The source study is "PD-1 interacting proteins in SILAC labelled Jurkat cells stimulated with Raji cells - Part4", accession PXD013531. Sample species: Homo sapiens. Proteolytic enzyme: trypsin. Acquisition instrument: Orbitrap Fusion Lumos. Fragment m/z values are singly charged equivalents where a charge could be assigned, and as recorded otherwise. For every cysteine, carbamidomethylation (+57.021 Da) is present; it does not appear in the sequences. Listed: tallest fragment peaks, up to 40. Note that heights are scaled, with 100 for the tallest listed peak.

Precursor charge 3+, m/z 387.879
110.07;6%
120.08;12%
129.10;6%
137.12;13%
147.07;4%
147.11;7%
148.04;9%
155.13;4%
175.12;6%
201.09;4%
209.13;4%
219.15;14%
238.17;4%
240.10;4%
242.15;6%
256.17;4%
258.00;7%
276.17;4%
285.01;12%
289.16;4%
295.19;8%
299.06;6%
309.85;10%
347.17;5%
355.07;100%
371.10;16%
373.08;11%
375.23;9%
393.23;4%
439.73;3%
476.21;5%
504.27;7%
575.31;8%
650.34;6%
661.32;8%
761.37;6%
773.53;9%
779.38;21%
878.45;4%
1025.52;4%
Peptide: K(+8)FVEEQHTK(+8), very high, 99%
Modifications: a heavy SILAC label on K1 and a heavy SILAC label on K9
Molecular formula: C39[13C]12H80N10[15N]4O16
Matched intensity: 24%
Bond coverage: 7 of 8
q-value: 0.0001
Protein: Synapse-associated protein 1 (SYAP1, Q96A49)
Position in protein: 110-118
Organism: Homo sapiens
Neutral mass: 1160.615 Da
Labelled peaks:
y1: 155.13
y2: 256.17
y3: 393.23
y5: 650.34
y6: 779.38
y7: 878.45
y7²⁺: 439.73
y8: 1025.52
y1-H2O: 137.12
y2-H2O: 238.17
y6-H2O: 761.37
imm H: 110.07
imm F: 120.08